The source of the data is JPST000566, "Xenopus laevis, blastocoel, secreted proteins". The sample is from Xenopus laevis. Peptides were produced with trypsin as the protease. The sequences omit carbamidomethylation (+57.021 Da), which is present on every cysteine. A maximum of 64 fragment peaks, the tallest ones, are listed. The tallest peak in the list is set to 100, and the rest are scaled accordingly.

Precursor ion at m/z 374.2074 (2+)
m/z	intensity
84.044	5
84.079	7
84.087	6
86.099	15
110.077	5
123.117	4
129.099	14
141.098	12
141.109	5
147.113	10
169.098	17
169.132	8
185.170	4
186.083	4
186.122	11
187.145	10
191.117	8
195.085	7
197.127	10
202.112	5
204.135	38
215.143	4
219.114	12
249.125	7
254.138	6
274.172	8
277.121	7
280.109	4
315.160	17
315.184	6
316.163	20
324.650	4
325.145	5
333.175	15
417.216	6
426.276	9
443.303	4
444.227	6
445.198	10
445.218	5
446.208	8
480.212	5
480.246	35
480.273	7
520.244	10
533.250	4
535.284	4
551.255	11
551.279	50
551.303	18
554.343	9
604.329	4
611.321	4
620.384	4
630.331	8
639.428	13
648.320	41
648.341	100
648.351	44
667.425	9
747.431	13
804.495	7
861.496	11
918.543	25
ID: VPAFEGK
Assignment confidence: almost certain, 99%
Formula: C35H54N8O10
Theoretical neutral mass: 746.3963 Da
Precursor error: +5.3 ppm
Matched intensity: 43%
Explained peaks:
imm(E-H2O)	84.04
imm(K-NH3)	84.08
y(1)-H2O	129.10
y(1)	147.11
a(2)	169.13
y(2)-H2O	186.12
b(2)	197.13
y(2)	204.14
y(3)-H2O	315.16
internal PAF	316.16
y(3)	333.18
y(4)	480.25
y(5)	551.28
y(6)-H2O	630.33
y(6)	648.34